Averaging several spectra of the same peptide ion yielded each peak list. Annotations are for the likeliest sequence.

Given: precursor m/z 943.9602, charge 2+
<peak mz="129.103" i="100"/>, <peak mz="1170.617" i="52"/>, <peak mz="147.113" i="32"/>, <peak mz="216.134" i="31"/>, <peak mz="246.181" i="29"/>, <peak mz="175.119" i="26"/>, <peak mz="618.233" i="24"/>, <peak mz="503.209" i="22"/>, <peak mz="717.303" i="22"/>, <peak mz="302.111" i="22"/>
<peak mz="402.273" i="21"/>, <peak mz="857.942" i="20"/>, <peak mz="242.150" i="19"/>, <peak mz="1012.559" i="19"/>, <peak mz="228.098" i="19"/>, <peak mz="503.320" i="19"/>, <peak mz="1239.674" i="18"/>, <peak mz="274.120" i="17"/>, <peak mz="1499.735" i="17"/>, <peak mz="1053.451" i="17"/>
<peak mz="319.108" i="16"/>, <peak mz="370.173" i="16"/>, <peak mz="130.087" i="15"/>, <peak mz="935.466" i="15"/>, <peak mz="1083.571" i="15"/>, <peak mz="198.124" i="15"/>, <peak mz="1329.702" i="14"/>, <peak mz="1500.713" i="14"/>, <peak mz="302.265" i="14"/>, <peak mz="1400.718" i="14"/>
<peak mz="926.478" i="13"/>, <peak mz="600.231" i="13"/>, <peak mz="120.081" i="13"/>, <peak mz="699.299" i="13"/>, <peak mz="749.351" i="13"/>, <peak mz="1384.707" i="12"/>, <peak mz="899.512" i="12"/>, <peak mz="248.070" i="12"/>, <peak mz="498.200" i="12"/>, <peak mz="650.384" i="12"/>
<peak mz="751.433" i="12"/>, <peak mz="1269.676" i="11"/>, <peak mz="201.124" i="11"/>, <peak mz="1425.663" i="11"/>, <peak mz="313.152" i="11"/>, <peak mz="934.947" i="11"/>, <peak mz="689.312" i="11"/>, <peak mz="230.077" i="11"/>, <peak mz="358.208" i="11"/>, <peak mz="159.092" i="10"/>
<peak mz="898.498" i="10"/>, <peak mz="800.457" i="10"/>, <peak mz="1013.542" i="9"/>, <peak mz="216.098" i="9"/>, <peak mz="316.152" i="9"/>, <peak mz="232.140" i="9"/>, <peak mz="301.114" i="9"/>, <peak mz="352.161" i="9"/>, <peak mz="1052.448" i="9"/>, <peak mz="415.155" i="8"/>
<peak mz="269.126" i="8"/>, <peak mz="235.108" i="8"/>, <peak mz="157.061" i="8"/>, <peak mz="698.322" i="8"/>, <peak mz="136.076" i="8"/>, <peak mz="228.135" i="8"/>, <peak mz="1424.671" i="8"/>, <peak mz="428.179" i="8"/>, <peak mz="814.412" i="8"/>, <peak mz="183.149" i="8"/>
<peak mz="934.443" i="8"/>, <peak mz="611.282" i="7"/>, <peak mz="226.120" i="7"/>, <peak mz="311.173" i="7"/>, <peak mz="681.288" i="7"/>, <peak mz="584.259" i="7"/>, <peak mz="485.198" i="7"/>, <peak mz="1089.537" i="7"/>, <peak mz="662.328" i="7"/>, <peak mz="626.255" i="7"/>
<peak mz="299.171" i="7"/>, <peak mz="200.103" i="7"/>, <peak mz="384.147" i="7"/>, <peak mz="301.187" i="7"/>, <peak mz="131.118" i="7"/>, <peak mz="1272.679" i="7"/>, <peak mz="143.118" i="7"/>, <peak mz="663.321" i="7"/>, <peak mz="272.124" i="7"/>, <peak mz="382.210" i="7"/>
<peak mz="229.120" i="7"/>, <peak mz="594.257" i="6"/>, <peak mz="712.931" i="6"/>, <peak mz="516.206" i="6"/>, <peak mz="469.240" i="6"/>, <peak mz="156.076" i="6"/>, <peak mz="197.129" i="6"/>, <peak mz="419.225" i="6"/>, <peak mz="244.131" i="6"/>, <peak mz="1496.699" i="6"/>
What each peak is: 147.113: y1 +K; 246.181: y2 +V; 402.273: y4 +GV; 503.320: y5 +T; 650.384: y6 +F; 751.433: y7 +T; 898.498: y8 +F; 1012.559: y9 +N; 1083.571: y10 +A; 1170.617: y11 +S; 1269.676: y12 +V; 1384.707: y13 +D; 1499.735: y14 +D; 814.412: y15^2 +K; 857.942: y16^2 +S; 503.209: b5; 618.233: b6 +D; 717.303: b7 +V; 129.103: y1-H2O; 130.087: y1-NH3; 370.173: b4-H2O; 485.198: b5-H2O; 600.231: b6-H2O; 699.299: b7-H2O; 689.312: a7; 934.947: precursor-H2O^2; 120.081: F immonium
ID: GDSKDDVSANFTFTGVVK (0.99)
Elemental formula: C82H127N21O30
Share of listed intensity explained: 43%
Residues whose order the peaks leave open: G1-D2, G15-V16

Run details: Material from Escherichia coli was analysed. Precursor fragmentation: HCD.